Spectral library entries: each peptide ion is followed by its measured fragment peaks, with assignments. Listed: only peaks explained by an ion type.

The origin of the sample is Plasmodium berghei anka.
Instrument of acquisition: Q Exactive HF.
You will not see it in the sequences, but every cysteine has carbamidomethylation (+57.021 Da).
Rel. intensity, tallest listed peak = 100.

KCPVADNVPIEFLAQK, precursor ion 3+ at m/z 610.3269
129.102 30 y1-H2O
130.086 10 y1-NH3
147.113 16 y1
183.149 44 internal PI-CO
200.103 11 internal AQ
211.144 29 internal PI
230.077 11 internal DN
258.091 10 internal CP
258.145 15 y2-NH3
340.187 27 internal PIE
346.209 16 y3
357.160 16 internal CPV
383.192 12 internal PVAD
390.204 14 internal IEF
473.274 31 y8++
485.254 21 b4
487.257 21 internal PIEF
497.235 21 internal PVADN
556.293 14 b5
606.364 33 y5
717.396 14 y6-H2O
735.403 47 y6
768.337 25 b7-NH3
785.363 78 b7
848.481 21 y7
884.427 15 b8
945.540 100 y8
Confidence: 0.99